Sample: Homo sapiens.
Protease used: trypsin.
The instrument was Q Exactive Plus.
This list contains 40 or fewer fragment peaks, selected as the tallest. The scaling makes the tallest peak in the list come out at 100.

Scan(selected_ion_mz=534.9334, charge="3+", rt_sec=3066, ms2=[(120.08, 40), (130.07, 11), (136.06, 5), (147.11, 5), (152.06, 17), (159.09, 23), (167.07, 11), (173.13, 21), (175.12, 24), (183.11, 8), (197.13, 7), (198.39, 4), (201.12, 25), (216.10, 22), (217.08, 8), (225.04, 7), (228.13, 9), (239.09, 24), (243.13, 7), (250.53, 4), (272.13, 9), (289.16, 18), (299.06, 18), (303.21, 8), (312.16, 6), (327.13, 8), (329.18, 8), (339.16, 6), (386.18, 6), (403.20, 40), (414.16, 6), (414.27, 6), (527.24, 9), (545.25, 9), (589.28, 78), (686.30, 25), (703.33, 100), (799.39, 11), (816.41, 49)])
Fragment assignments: 175.12 y1 +R, 289.16 y2 +N, 403.20 y3 +N, 589.28 y4 +W, 703.33 y5 +N, 816.41 y6 +L, 201.12 b2 +LS, 545.25 b5 +ESQ, 272.13 y2-NH3, 386.18 y3-NH3, 686.30 y5-NH3, 799.39 y6-NH3, 183.11 b2-H2O, 312.16 b3-H2O, 527.24 b5-H2O, 173.13 a2, 216.10 SQ internal, 217.08 SE internal, 228.13 LN internal, 243.13 LE internal, 329.18 SQL internal, 159.09 immonium W
Top hit: LSESQLELNWNNR - firm, 99%
PTMs: none; Formula: C68H107N21O24; Monoisotopic mass: 1601.7798 Da; Precursor mass error: -0.9 ppm; Intensity explained: 73%; Bonds covered: 8 of 12; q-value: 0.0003; Protein: Cytokine receptor common subunit gamma (IL2RG, P31785); Location: 165-177; Neutral mass: 1601.778 Da